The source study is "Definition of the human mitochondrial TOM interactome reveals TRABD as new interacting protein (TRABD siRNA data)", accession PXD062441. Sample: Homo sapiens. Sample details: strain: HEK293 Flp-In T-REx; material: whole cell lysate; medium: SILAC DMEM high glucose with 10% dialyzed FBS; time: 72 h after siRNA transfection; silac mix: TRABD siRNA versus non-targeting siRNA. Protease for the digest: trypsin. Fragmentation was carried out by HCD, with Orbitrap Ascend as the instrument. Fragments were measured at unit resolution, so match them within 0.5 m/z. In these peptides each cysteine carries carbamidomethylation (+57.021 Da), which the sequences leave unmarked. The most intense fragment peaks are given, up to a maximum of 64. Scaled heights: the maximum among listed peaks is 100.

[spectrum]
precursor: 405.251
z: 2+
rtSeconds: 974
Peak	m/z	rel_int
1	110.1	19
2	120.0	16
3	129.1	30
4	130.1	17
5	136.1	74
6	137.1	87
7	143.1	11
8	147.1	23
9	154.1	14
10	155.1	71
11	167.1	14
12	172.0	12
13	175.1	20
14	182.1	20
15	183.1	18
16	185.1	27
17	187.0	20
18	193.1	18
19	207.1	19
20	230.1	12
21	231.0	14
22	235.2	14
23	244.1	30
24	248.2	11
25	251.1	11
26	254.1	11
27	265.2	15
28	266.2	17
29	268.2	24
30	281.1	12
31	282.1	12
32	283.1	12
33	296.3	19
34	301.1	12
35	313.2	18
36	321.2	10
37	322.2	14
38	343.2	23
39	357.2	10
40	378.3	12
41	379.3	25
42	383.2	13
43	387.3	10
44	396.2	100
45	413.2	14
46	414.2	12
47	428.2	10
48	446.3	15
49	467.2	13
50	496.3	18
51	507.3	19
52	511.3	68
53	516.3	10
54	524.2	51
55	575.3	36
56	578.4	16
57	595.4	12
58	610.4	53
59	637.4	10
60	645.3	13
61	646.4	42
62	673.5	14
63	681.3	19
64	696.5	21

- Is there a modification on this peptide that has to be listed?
  Yes. Mods: a heavy SILAC label on K7.

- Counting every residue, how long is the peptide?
  It contains 7 residues.

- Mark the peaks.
  137.1 = y_1-H2O | 155.1 = y_1 | 187.0 = a_2 | 265.2 = y_2-H2O | 283.1 = y_2 | 343.2 = b_3 | 378.3 = y_3-H2O | 467.2 = y_4 | 595.4 = y_5 | 637.4 = b_6-H2O | 696.5 = y_6

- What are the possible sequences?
  1) LTQAIQK[Label:13C(6)15N(2)]: 0.95

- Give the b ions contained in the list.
  b3.

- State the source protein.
  Small ribosomal subunit protein mS40 (MRPS18B, Q9Y676), residues 150 to 156; it is shared, with other genes numbering 1.